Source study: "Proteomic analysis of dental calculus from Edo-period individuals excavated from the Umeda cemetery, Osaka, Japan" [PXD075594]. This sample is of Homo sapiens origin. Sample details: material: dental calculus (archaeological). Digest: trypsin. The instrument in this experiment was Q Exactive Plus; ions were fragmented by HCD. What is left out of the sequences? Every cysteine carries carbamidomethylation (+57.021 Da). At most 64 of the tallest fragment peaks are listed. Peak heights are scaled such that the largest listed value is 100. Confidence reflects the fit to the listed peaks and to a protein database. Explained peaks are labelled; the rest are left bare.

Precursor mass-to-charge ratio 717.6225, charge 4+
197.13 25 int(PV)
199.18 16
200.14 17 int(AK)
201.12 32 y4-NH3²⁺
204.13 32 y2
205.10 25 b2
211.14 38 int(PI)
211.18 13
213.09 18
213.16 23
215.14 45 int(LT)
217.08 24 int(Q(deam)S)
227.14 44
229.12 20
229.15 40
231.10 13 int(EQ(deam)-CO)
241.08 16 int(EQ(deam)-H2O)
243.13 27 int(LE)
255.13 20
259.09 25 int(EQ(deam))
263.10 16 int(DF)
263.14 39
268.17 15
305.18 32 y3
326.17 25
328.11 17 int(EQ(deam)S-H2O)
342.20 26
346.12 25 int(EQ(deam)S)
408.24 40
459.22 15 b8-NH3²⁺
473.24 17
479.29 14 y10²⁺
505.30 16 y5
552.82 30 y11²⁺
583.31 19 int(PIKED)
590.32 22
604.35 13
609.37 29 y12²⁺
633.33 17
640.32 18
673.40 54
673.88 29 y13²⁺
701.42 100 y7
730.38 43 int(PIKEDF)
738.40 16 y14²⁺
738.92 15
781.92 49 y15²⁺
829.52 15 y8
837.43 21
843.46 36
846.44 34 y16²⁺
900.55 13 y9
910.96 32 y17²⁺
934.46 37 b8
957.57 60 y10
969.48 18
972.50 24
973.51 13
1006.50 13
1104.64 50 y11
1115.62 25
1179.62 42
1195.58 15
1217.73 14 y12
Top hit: GFPIKEDFLEQ(deam)SEQ(deam)LFGAKPVSLTGK
Confidence: 0.98
Precursor mass error: -1.1 ppm
Matched intensity: 59%
Bonds covered: 16 of 25
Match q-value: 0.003
From protein: Alpha-2-antiplasmin (SERPINF2, P08697)
Position in protein: 171-196
Species: Homo sapiens
Neutral mass: 2866.461 Da